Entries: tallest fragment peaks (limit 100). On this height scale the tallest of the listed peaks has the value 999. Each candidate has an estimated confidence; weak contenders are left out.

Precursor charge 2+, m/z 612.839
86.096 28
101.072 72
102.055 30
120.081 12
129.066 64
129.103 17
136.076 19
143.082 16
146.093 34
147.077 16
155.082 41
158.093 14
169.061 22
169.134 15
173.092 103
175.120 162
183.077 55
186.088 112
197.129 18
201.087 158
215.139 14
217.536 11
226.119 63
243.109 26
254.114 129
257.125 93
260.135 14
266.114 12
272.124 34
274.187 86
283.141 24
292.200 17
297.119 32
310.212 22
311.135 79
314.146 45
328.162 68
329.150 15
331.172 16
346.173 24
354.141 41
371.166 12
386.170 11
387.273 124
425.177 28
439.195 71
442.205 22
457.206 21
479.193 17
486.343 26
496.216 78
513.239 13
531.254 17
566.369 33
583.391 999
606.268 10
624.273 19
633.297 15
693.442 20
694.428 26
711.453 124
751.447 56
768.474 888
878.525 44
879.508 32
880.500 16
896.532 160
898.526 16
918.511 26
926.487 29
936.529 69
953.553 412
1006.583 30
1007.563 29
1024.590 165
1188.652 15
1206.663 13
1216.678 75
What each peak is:
  86.096 imm. L/I
  101.072 imm. Q
  102.055 a(1)
  129.066 AG internal
  143.082 AA internal
  158.093 y(1)-NH3
  169.134 PV-CO internal
  173.092 a(2)
  175.120 y(1)
  183.077 b(2)-H2O
  186.088 GQ internal
  197.129 PV internal
  201.087 b(2)
  226.119 QP internal
  243.109 GQG internal
  254.114 b(3)-H2O
  257.125 AGQ internal
  272.124 b(3)
  274.187 y(2)
  283.141 GQP internal
  310.212 PVL internal
  311.135 b(4)-H2O
  314.146 QGQ internal
  328.162 AAGQ internal
  329.150 b(4)
  371.166 GQGQ internal
  387.273 y(3)
  439.195 b(5)-H2O
  457.206 b(5)
  486.343 y(4)
  496.216 b(6)-H2O
  566.369 y(5)-NH3
  583.391 y(5)
  624.273 b(7)-H2O
  694.428 y(6)-NH3
  711.453 y(6)
  751.447 y(7)-NH3
  768.474 y(7)
  879.508 y(8)-NH3
  896.532 y(8)
  936.529 y(9)-NH3
  953.553 y(9)
  1007.563 y(10)-NH3
  1024.590 y(10)
Assignment: EAAGQGQPVLVR
Match probability: 0.99
Modified residues: none
Chemical formula: C52H89N17O17
Matched intensity: 87%
Bonds covered: 10 of 11
From protein: MAP kinase-interacting serine/threonine-protein kinase 2 (MKNK2, Q9HBH9)
Observed mass: 1223.663 Da

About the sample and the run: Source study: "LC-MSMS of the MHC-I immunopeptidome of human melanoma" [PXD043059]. Organism: Homo sapiens. The sample: extract: MHC class I immunoprecipitated peptides. Digestion: none; peptides measured without protease treatment. Analysis was carried out on orbitrap.